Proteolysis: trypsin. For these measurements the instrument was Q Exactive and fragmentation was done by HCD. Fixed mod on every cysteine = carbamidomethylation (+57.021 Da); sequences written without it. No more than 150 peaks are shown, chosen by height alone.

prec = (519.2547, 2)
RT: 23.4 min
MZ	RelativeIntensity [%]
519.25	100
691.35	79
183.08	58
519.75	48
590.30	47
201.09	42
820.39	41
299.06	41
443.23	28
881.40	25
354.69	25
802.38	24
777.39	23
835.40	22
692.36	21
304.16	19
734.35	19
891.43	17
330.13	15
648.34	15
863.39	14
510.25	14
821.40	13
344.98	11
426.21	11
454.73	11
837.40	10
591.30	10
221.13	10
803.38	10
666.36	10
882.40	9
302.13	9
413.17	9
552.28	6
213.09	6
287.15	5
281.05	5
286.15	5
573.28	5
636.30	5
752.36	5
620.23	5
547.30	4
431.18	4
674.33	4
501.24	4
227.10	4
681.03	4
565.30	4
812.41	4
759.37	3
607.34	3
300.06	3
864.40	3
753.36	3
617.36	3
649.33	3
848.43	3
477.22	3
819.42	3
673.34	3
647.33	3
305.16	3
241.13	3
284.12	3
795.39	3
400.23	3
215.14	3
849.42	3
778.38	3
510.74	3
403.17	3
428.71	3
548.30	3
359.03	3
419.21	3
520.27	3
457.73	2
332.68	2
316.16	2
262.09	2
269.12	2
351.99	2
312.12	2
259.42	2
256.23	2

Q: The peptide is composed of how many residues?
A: Its length is 8 residues.

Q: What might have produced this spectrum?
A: [Acetyl]-SAETFRER, probability 99%

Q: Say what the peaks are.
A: b2-H2O (183.08), b2 (201.09), y2-H2O (286.15), a3 (302.13), y2 (304.16), y2 M+1 (305.16), b3-H2O (312.12), b3 (330.13), y5^2 (354.69), b4-H2O (413.17), y6^2 (419.21), b4 (431.18), y3-NH3 (443.23), y7^2 (454.73), parent-H2O^2 (510.25), parent-NH3^2 (510.74), parent^2 (519.25), parent^2 M+1 (519.75), y4-NH3 (590.30), y4-NH3 M+1 (591.30), y5-NH3 (691.35), y5-NH3 M+1 (692.36), b6 (734.35), y6-NH3 (820.39), y6-NH3 M+1 (821.40), a7 (835.40), b7 (863.39), y7-NH3 (891.43)

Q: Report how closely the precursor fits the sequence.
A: With a calculated m/z of 519.2542, the error comes to +1.0 ppm.

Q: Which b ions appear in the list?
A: b2, b3, b4, b6 and b7.

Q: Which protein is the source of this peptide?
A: EF-hand domain-containing protein (LMXM_34_4060, E9B6T5), residues 2 to 9.